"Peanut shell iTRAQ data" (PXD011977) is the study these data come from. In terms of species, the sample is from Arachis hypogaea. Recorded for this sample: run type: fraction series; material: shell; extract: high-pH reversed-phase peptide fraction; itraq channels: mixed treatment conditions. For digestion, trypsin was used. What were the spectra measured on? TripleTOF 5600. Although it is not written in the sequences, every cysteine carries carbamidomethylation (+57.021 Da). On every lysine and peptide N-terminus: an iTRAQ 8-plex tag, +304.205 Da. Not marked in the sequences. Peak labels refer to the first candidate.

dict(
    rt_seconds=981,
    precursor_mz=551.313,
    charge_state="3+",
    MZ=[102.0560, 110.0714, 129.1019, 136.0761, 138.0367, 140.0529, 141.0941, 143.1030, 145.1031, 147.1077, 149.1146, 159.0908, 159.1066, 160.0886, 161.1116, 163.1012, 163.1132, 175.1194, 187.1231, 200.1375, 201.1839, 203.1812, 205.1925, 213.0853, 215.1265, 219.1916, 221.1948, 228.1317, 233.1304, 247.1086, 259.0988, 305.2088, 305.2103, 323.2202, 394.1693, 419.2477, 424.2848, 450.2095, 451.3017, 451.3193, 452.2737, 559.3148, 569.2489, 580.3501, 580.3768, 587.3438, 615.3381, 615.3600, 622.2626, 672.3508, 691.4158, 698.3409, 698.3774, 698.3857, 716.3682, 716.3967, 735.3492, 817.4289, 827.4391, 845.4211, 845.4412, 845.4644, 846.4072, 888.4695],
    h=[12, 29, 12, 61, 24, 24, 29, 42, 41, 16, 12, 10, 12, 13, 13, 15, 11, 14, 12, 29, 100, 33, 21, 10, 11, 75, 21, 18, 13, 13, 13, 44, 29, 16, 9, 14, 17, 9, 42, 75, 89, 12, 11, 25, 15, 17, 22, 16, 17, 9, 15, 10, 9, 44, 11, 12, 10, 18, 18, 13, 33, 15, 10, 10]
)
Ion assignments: 451.3193 y1; 580.3501 y2; 452.2737 b1; 615.3381 b2; 716.3967 b3; 845.4412 b4; 698.3774 b3-18; 827.4391 b4-18; 424.2848 a1; 587.3438 a2; 102.0560 immonium E; 136.0761 immonium Y; 305.2103 tag ion
Possible sequences:
1) FYTEVQEK (prob. 99%)
Modifications: only the fixed ones | Formula: C62[13C]14H118N16[15N]2O22 | Backbone bonds with an ion: 6 of 7 | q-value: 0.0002 | Neutral mass: 1650.917 Da | Order not fixed by the main ion series: V5-Q6